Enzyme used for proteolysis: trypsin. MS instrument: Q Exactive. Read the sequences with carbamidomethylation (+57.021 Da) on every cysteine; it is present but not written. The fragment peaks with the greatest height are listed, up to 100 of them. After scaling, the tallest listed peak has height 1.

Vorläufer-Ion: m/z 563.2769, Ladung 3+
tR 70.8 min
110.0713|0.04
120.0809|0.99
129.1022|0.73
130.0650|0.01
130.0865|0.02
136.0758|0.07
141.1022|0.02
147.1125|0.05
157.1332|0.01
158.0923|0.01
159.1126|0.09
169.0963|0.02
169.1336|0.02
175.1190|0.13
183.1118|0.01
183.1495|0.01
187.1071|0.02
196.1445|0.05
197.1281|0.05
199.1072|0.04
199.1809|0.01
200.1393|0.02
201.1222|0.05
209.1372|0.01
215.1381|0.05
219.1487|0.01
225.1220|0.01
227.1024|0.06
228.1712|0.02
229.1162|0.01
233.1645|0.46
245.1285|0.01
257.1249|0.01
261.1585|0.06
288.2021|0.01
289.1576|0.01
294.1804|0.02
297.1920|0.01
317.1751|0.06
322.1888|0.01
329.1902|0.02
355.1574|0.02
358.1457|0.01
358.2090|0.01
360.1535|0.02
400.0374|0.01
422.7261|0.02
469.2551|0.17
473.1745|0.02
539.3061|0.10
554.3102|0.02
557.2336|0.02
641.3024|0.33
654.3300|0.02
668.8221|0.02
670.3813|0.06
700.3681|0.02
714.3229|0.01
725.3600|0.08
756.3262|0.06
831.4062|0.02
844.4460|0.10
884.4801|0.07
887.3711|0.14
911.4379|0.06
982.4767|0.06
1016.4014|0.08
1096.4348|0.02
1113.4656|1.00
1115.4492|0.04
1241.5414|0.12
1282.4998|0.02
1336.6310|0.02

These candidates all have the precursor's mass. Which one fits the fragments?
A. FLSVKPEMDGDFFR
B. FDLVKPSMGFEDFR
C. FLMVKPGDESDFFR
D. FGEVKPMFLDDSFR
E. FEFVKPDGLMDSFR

Option A. b and y ions with a match: 12 for A, 2 for B, 5 for C, 2 for D and 2 for E.

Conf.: 0.99
Assignments:
m/z 1113.4656: y9
m/z 120.0809: immonium F
m/z 233.1645: a2
m/z 641.3024: y5
m/z 469.2551: y3
m/z 887.3711: y7
m/z 175.1190: y1
m/z 1241.5414: y10
m/z 159.1126: internal SV-CO
m/z 1016.4014: y8
m/z 756.3262: y6
m/z 227.1024: internal PE
m/z 261.1585: b2
m/z 201.1222: internal LS
m/z 199.1072: internal PE-CO
m/z 1096.4348: y9-NH3
m/z 557.2336: y9++
m/z 228.1712: internal VK
m/z 169.0963: internal SV-H2O
m/z 187.1071: internal SV
m/z 183.1118: internal LS-H2O
m/z 714.3229: y12++
m/z 158.0923: y1-NH3
m/z 322.1888: y2
Probably co-isolated: FIPAKPFDPEQAWADHLNR/4 at m/z 563.79, with b3 358.2090, y4 539.3061, y5 654.3300, y8 982.4767, y11 1336.6310